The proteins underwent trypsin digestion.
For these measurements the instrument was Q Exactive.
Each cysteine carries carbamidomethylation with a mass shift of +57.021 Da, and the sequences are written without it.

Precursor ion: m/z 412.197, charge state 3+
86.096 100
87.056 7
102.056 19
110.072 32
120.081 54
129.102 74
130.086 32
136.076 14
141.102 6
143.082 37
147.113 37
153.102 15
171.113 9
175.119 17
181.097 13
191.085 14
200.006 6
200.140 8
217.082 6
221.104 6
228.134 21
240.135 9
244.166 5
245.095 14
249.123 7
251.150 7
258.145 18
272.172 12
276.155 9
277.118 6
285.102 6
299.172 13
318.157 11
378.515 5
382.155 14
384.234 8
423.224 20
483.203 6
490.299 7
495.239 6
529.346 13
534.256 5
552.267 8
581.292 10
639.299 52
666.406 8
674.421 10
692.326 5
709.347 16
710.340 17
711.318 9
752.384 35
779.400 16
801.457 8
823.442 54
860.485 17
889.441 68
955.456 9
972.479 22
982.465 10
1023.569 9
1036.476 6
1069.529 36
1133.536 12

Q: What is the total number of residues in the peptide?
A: 10 residues in total.

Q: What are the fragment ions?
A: 86.096 = immonium L/I, 102.056 = immonium E, 110.072 = immonium H, 120.081 = immonium F, 129.102 = y1-H2O+, 130.086 = y1-NH3+, 147.113 = y1+, 171.113 = a2+, 181.097 = b2-H2O+, 217.082 = int SE, 245.095 = int PM[+15.9949], 249.123 = int EF-CO, 251.150 = int HL, 258.145 = y2-H2O+, 276.155 = y2+, 277.118 = int EF, 285.102 = int M[+15.9949]H, 378.515 = y9+++, 382.155 = int PM[+15.9949]H, 423.224 = y3+, 483.203 = b4+, 495.239 = int PM[+15.9949]HL, 534.256 = y4-H2O+, 552.267 = y4+, 639.299 = y5+, 711.318 = int PM[+15.9949]HLSE, 752.384 = y6+, 889.441 = y7+, 972.479 = y8-CH4SO+, 1036.476 = y8+, 1069.529 = y9-CH4SO+, 1133.536 = y9+

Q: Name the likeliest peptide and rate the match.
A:
1) TPM[+15.9949]HLSEFEK (confidence 99%)